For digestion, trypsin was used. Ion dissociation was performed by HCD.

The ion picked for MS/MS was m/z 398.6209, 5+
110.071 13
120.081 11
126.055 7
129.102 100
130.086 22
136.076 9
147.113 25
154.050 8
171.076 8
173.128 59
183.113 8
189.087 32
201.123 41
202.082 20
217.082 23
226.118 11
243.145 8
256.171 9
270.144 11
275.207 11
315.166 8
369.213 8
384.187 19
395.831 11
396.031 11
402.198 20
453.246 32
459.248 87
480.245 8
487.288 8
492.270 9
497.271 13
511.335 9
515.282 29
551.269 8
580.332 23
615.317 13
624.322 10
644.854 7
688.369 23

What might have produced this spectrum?
* TVSNLVSENKYKDHVKK (0.99)

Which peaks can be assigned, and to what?
147.11,y1
275.21,y2
511.34,y4
256.17,y4^2
580.33,y9^2
644.85,y10^2
688.37,y11^2
459.25,y11^3
492.27,y12^3
201.12,b2
402.20,b4
515.28,b5
129.10,y1-18
130.09,y1-17
183.11,b2-18
270.14,b3-18
384.19,b4-18
497.27,b5-18
173.13,a2
487.29,a5
189.09,int. SE-28
202.08,int. SN
217.08,int. SE
243.15,int. NK
315.17,int. SNL
110.07,immonium H
136.08,immonium Y

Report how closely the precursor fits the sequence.
The mass error is -0.5 ppm, as the calculated m/z is 398.6211.

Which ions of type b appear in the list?
b2, b4 and b5.

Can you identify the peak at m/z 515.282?
m/z 515.282 is due to b5, that is, the first 5 residues (TVSNL), charge 1+.